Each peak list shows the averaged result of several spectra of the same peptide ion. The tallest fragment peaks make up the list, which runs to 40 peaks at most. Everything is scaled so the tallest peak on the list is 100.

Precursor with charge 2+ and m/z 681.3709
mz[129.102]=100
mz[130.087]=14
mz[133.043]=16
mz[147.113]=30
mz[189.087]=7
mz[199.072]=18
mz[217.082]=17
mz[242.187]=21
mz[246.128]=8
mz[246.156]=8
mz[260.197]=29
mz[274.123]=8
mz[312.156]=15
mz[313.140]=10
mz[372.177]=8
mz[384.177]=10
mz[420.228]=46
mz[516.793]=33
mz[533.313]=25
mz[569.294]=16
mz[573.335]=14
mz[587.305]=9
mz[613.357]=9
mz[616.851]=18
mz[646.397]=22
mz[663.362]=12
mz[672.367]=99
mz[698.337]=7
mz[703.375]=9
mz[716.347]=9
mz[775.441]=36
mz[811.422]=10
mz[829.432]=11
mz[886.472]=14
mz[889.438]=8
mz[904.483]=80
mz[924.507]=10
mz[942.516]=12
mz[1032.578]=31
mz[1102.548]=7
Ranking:
1. ESLKEELLC(+57.02)LK | 99%
Chemical formula: C59H104N14O20S
Intensity explained: 92%
Peak annotations: 129.102 (y1-H2O), 672.367 (precursor-H2O²⁺), 904.483 (y7), 420.228 (y3), 775.441 (y6), 516.793 (y8²⁺), 1032.578 (y8), 147.113 (y1), 260.197 (y2), 533.313 (y4), 646.397 (y5), 242.187 (y2-H2O), 199.072 (b2-H2O), 616.851 (y10²⁺), 217.082 (b2), 133.043 (imm(C(cam))), 569.294 (b5-H2O), 312.156 (b3-H2O), 573.335 (y9²⁺), 886.472 (y7-H2O), 130.087 (y1-NH3), 942.516 (b8), 829.432 (b7), 811.422 (b7-H2O), 924.507 (b8-H2O), 587.305 (b5), 716.347 (b6), 274.123 (internal-LC(+57.02)), 372.177 (internal-EEL), 246.128 (internal-LC(+57.02)-CO), 189.087 (a2), 698.337 (b6-H2O), 1102.548 (b9)

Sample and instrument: Species sampled: Homo sapiens. The fragmentation method was HCD.